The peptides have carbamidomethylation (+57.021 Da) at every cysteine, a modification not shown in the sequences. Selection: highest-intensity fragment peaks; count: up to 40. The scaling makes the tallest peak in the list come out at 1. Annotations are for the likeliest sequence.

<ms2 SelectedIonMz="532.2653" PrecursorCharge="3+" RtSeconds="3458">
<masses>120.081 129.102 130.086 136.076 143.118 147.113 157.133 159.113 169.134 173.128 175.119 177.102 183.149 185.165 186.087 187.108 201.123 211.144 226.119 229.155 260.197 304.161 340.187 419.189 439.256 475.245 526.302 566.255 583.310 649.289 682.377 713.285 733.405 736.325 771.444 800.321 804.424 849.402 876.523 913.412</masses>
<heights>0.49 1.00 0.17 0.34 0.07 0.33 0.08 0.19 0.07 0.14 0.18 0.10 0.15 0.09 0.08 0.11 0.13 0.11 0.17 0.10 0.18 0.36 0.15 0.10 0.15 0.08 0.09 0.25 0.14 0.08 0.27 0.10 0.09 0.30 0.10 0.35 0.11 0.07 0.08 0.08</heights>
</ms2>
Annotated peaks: {"175.119": "y1 +R", "304.161": "y2 +E", "419.189": "y3 +D", "566.255": "y4 +F", "713.285": "y5 +M[+15.9949]", "800.321": "y6 +S", "913.412": "y7 +L", "583.310": "b5", "682.377": "b6 +V", "649.289": "y5-CH4SO", "736.325": "y6-CH4SO", "226.119": "b2-H2O", "340.187": "PLE internal", "439.256": "PLEV internal", "120.081": "immonium F"}
Possible identities:
- DKPLEVLSM[+15.9949]FDER, probability 99%
Molecular formula: C69H111N17O24S; Precursor mass error: +2.0 ppm; Share of listed intensity explained: 44%; Bond coverage: 8 of 12; Protein's organism: Stylophora pistillata

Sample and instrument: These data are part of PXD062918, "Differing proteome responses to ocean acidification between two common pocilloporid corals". Source organism: Stylophora pistillata. Sample conditions: material: whole body tissue; treatment: seawater pCO2 ~940 ppm; time: 62 days; medium: seawater at 28 C; method: Q Exactive HF, label-free. Protease used: trypsin. Fragmented using HCD.